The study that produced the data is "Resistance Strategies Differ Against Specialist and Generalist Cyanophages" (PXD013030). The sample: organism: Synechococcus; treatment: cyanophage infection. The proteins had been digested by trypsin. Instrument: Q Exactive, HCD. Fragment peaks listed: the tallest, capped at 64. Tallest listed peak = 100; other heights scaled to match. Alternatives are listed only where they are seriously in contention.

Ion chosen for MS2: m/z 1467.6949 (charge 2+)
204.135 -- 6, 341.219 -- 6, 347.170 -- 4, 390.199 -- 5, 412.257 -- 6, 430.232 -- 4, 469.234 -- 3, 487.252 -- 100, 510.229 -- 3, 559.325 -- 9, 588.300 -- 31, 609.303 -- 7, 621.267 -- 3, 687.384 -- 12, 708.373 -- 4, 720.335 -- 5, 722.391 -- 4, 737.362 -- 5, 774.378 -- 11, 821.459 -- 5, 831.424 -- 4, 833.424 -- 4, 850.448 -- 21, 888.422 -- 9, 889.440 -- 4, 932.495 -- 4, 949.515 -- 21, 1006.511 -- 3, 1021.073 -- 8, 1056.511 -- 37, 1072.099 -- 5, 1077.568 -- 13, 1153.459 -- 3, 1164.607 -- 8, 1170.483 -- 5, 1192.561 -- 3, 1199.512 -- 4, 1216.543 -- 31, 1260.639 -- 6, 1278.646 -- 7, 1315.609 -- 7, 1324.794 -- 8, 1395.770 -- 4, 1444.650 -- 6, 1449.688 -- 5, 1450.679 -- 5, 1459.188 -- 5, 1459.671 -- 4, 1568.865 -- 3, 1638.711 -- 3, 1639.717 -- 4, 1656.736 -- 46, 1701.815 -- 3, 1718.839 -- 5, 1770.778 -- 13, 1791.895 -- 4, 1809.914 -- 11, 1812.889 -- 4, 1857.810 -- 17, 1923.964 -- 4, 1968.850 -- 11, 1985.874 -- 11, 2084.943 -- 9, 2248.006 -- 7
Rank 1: VLQAFQYVQSNPDEVC(cam)PANWTPGEK(cam) - 0.65; VLQAFQYVQSNPDEVC(cam)PANWTPGE(cam)K - 0.10; none of these - 0.25
Positional isomers that this scan does not fully resolve.
Precursor neutral mass: 2933.375 Da
Fragment annotation, taking the likeliest candidate:
mz,ion
204.135,y1
341.219,b3
347.170,QAF internal
390.199,y3
412.257,b4
487.252,y4
559.325,b5
588.300,y5
687.384,b6
774.378,y6
833.424,b7-NH3
850.448,b7
888.422,y7
932.495,b8-NH3
949.515,b8
1056.511,y9
1077.568,b9
1164.607,b10
1199.512,y10-NH3
1216.543,y10
1260.639,b11-H2O
1278.646,b11
1315.609,y11
1444.650,y12
1459.188,p-NH3++
1638.711,y14-H2O
1639.717,y14-NH3
1656.736,y14
1701.815,b15-NH3
1718.839,b15
1770.778,y15
1857.810,y16
1968.850,y17-NH3
1985.874,y17
2084.943,y18
2248.006,y19